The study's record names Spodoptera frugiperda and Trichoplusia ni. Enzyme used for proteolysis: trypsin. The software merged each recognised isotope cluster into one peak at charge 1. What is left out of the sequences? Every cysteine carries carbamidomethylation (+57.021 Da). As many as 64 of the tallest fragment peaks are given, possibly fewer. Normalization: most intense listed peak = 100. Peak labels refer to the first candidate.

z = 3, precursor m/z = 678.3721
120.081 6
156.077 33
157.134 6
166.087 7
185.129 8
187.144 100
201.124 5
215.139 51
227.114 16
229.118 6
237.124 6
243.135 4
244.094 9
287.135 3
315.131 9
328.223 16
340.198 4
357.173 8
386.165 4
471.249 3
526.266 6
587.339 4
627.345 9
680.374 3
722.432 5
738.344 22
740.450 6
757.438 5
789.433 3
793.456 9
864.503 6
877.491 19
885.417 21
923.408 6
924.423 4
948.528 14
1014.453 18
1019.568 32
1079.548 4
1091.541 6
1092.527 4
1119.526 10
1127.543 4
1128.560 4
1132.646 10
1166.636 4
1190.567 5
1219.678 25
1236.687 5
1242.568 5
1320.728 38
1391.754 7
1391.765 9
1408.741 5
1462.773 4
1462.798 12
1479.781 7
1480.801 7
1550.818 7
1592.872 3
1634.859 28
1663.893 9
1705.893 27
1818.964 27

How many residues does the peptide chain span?
21 residues long.

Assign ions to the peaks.
156.077 = y1, 157.134 = internal-LA-CO, 185.129 = internal-LA, 187.144 = a2, 201.124 = internal-SI, 215.139 = b2, 227.114 = y2, 244.094 = internal-AGD, 315.131 = internal-AGDA, 328.223 = b3, 340.198 = y3, 627.345 = y6, 877.491 = y8, 948.528 = y9, 1019.568 = y10, 1132.646 = y11, 1219.678 = y12, 1320.728 = y13, 1391.765 = y14, 1462.798 = y15, 1634.859 = y17, 1705.893 = y18, 1818.964 = y19

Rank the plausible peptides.
- TILAGDAATSIAAHLSSLLAH: 0.99

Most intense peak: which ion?
That's a2 at m/z 187.144, in other words the first 2 residues (TI), charge 1+, minus CO.